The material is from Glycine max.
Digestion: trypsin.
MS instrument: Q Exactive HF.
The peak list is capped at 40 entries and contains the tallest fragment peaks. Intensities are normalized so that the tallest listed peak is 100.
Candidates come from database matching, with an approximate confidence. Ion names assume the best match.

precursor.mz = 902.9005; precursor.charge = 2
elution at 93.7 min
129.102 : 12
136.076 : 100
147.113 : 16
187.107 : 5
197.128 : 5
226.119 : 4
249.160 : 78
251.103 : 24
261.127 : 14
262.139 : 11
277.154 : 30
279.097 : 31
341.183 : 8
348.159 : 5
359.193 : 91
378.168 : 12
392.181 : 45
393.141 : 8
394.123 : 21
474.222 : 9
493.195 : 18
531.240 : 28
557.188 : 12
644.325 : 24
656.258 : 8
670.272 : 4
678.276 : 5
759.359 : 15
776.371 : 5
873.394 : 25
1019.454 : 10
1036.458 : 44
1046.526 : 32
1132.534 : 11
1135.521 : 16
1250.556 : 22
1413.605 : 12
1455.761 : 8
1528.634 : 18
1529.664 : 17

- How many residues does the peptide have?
  Number of residues: 15.

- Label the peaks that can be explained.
  m/z 147.11: y1
m/z 262.14: y2
m/z 359.19: y3
m/z 474.22: y4
m/z 531.24: y5
m/z 644.33: y6
m/z 759.36: y7
m/z 873.39: y8
m/z 1036.46: y9
m/z 1135.52: y10
m/z 1250.56: y11
m/z 1413.61: y12
m/z 1528.63: y13
m/z 277.15: b2
m/z 392.18: b3
m/z 670.27: b5
m/z 129.10: y1-18
m/z 341.18: y3-18
m/z 249.16: a2
m/z 251.10: YD-28 internal
m/z 279.10: YD internal
m/z 378.17: YDV internal
m/z 393.14: YND internal
m/z 394.12: DYD internal
m/z 493.20: DYDV internal
m/z 557.19: YDYD internal
m/z 136.08: immonium Y

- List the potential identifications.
  IYDYDVYNDLGDPDK - 99%

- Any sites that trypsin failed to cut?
  Zero.

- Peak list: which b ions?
  b2, b3 and b5.